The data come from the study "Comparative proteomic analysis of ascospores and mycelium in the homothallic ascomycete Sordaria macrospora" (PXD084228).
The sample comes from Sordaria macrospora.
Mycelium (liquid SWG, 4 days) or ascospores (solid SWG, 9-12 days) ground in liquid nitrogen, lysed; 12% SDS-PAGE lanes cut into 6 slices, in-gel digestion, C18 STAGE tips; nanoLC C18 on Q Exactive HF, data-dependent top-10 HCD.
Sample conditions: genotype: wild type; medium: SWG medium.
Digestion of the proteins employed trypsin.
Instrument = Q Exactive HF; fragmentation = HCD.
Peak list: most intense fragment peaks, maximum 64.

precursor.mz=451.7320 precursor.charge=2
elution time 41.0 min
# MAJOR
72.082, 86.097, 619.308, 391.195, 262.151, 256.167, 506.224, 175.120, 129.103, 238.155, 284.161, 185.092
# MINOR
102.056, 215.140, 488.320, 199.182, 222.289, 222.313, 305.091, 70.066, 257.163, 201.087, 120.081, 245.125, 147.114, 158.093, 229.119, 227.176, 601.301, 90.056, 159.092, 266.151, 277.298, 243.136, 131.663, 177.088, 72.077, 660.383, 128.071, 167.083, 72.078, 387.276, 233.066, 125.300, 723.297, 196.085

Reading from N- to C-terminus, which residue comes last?
R, that is, arginine.

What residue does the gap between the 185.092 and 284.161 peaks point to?
Measured gap 99.069 versus residue mass 99.068: a match to valine (V).

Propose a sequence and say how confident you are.
#1 [Formyl]-VGVLDESR [0.90]

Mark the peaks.
immonium V (72.082), immonium L/I (86.097), immonium E (102.056), b1 (128.071), y1-NH3 (158.093), b2-H2O (167.083), y1 (175.120), b2 (185.092), internal LD (229.119), y2-NH3 (245.125), a3 (256.167), y2 (262.151), b3-H2O (266.151), b3 (284.161), y3 (391.195), y4 (506.224), y5-H2O (601.301), y5 (619.308)

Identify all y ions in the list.
y1, y2, y3, y4 and y5.

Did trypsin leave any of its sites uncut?
No.

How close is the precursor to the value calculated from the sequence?
Theory gives m/z 451.7325; the error is then -1.2 ppm.